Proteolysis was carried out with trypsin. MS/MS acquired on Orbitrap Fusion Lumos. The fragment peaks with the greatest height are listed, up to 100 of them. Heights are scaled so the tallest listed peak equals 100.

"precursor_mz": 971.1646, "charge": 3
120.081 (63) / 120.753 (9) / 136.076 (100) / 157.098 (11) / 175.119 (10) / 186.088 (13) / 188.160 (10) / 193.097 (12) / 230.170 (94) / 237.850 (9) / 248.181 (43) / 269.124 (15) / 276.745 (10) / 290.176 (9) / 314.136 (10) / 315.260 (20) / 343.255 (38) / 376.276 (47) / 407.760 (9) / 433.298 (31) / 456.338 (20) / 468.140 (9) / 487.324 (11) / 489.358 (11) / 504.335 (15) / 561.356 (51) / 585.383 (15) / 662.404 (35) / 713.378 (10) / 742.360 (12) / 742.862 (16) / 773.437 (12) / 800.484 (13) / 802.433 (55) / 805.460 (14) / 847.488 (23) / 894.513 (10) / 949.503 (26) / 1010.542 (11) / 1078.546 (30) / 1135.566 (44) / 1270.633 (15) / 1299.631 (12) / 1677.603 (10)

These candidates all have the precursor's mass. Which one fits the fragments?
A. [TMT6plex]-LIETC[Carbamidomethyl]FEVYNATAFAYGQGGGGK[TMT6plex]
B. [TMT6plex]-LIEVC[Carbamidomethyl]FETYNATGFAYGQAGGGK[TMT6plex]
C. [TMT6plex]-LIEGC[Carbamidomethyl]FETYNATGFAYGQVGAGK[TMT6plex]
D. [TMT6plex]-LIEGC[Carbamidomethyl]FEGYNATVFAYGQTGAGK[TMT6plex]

D: [TMT6plex]-LIEGC[Carbamidomethyl]FEGYNATVFAYGQTGAGK[TMT6plex]. Matched b and y ion counts: 5 for A, 5 for B, 10 for C and 14 for D.

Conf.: almost certain, 99%
Peak labels:
- imm F, 120.08
- imm Y, 136.08
- internal-NA, 186.09
- whole tag, 230.17
- a1, 315.26
- b1, 343.26
- y1, 376.28
- y2, 433.30
- b2, 456.34
- y3, 504.34
- y4, 561.36
- b3, 585.38
- y5, 662.40
- y6-NH3, 773.44
- b5, 802.43
- y7, 847.49
- b6, 949.50
- y8, 1010.54
- b7, 1078.55
- b8, 1135.57